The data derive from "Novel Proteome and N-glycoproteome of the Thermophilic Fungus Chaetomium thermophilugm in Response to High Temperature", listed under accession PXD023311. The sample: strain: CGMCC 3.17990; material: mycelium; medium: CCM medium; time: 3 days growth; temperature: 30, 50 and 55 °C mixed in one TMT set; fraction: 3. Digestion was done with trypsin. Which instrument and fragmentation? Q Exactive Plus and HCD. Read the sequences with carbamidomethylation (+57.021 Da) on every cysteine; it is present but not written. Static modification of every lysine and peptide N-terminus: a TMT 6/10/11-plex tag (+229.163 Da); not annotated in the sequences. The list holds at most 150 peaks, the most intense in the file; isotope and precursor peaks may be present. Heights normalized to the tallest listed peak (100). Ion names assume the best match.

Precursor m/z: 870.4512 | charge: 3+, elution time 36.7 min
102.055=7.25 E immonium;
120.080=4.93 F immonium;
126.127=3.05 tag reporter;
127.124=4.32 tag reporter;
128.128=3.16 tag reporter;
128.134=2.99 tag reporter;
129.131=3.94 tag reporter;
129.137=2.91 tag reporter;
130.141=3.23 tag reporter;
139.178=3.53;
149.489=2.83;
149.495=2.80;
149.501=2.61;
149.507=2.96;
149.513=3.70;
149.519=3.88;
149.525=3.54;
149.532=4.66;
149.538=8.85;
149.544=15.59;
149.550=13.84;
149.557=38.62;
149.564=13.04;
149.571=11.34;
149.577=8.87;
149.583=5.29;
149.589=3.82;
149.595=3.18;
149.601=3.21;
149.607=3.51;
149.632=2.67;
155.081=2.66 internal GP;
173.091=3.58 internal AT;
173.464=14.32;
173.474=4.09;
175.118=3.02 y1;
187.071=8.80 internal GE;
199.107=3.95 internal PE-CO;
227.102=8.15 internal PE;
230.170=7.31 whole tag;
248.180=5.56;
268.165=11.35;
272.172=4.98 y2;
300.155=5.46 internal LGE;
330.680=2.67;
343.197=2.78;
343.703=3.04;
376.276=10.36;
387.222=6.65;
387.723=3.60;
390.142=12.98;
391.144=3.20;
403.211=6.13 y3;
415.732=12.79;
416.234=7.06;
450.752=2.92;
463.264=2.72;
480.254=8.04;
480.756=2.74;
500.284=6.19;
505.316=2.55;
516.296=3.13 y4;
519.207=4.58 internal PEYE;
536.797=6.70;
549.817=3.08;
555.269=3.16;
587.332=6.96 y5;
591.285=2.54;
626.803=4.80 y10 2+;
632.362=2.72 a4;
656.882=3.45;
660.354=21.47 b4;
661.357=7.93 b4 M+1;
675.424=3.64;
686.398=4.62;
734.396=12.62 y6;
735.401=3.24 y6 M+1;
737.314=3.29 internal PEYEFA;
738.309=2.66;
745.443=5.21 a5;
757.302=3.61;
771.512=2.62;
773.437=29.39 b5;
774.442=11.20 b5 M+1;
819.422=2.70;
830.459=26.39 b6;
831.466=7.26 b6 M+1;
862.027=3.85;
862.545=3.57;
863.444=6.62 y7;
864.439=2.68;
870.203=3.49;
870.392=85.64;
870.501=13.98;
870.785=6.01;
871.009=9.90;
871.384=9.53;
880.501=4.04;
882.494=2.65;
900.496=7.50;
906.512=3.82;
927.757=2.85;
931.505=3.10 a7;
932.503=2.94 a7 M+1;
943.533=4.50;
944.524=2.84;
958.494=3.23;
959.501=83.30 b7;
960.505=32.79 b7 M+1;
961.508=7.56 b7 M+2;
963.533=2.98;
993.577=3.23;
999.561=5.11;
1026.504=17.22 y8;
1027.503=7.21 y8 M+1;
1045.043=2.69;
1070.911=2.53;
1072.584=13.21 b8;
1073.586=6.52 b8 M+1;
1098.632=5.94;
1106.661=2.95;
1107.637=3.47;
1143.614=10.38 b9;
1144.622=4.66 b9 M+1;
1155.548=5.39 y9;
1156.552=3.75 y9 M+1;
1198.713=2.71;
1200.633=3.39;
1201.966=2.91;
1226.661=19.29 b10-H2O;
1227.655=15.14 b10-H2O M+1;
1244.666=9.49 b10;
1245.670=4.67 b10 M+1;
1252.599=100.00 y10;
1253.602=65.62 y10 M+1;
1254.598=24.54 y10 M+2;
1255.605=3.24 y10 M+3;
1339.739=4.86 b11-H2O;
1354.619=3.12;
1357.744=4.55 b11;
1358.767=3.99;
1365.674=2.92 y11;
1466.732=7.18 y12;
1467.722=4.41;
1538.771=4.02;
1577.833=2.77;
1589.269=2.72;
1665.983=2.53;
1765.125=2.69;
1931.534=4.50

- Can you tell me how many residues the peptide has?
  Residue count: 21.

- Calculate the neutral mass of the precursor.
  The neutral mass is 2608.332 Da, from (m/z − 1.00728) × 3.

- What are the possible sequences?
  1. EGPFLGELATLPEYEFALMPR [near certain]